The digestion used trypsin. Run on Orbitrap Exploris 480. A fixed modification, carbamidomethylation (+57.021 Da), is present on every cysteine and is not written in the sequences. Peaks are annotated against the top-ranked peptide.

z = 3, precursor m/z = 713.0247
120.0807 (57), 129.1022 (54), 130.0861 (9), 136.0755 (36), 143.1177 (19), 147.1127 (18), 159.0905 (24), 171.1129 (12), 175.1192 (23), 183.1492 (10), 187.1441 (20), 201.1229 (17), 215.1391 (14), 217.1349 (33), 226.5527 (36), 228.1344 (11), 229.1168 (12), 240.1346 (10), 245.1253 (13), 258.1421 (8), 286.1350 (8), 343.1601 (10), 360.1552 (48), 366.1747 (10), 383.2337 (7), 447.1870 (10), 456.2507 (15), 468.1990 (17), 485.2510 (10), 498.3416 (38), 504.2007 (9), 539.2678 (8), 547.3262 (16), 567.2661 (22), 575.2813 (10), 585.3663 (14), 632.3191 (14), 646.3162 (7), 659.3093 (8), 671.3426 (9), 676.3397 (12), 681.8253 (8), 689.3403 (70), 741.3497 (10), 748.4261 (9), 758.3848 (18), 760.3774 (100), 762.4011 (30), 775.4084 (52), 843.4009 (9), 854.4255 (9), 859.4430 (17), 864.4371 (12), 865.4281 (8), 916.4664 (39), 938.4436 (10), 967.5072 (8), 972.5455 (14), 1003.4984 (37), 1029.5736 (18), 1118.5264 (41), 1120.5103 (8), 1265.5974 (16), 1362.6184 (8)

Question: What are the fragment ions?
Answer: 120.0807 = imm. F, 136.0755 = imm. Y, 143.1177 = internal-VA-28, 171.1129 = internal-VA, 175.1192 = y1, 228.1344 = internal-GVA, 360.1552 = internal-PFD, 447.1870 = internal-PFDS, 485.2510 = y3, 632.3191 = y4, 659.3093 = b6-17, 676.3397 = b6, 681.8253 = y12^2+, 689.3403 = y5, 758.3848 = b7-17, 760.3774 = y6, 775.4084 = b7, 859.4430 = y7, 916.4664 = y8, 1003.4984 = y9, 1118.5264 = y10, 1265.5974 = y11

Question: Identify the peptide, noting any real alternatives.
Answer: NNKVYGVPFDSGVAGFFYR
Match probability: 99%
Runners-up: nothing close

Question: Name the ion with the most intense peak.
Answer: The peak at m/z 760.3774 is y6: the last 6 residues (AGFFYR), charge 1+.